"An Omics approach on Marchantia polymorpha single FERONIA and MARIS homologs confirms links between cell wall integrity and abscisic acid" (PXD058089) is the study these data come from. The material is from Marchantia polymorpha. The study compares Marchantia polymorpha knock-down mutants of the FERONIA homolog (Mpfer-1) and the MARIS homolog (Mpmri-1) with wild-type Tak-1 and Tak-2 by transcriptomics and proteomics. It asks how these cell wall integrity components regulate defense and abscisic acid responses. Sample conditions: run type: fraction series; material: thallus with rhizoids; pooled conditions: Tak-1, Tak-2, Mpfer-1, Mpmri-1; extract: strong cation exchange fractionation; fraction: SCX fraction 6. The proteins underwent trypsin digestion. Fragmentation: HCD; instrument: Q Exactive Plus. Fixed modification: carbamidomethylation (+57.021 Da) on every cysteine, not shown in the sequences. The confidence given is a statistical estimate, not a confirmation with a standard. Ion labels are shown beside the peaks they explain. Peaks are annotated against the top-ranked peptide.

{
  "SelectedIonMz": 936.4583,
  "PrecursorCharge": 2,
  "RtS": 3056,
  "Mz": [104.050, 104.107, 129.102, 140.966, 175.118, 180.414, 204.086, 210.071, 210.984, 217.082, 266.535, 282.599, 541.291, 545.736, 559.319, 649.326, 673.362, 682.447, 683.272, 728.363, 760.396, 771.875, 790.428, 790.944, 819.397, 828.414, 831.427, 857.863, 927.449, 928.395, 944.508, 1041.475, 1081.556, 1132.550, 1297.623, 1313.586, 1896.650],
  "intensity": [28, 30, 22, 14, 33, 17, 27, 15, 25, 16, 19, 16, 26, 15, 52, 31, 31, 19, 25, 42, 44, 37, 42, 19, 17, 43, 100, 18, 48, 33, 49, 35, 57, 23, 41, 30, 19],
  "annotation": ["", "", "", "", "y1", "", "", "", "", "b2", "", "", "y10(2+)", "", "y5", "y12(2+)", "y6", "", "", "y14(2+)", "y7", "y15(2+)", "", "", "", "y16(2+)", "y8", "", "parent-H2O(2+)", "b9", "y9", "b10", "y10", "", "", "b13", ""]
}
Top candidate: TDLSSASEHIASNPSTVR
Assignment confidence: 0.99
Lower-ranked matches: none close
Monoisotopic mass: 1870.9021 Da | Matched intensity: 61% | Bond coverage: 11 of 17 | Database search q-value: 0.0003 | Species: Marchantia polymorpha | Measured neutral mass: 1870.902 Da | Order not fixed by the main ion series: T1-D2, S5-A6, S7-E8, P14-V17